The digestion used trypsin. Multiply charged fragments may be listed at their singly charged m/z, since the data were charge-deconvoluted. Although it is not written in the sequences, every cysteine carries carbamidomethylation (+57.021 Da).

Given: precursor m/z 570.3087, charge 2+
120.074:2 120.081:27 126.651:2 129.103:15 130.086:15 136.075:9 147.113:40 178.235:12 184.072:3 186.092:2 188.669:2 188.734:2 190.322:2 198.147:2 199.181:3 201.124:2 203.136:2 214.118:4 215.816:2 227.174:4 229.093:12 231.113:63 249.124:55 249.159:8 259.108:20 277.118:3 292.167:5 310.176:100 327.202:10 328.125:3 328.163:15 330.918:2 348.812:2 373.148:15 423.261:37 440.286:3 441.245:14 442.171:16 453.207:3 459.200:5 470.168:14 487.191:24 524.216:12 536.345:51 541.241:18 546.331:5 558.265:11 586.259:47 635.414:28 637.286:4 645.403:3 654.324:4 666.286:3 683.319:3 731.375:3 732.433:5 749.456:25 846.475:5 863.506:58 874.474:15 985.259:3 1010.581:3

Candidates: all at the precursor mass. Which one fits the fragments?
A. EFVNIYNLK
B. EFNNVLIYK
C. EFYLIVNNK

Answer: B
The number of matched b and y ions is 4 for A, 8 for B and 4 for C.

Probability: 0.99
Assigned peaks:
310.176 → y2
863.506 → y7
249.124 → a2
536.345 → y4
586.259 → b5-H2O
147.113 → y1
423.261 → y3
635.414 → y5
120.081 → imm(F)
749.456 → y6
487.191 → b4-H2O
259.108 → b2-H2O
328.163 → int NNV
373.148 → b3-H2O
129.103 → y1-H2O
130.086 → y1-NH3
441.245 → int NNVL
229.093 → int NN
327.202 → int NVL
136.075 → imm(Y)
846.475 → y7-NH3
292.167 → y2-H2O
732.433 → y6-NH3
227.174 → int LI
214.118 → int NV
277.118 → b2
440.286 → int NVLI
199.181 → int LI-CO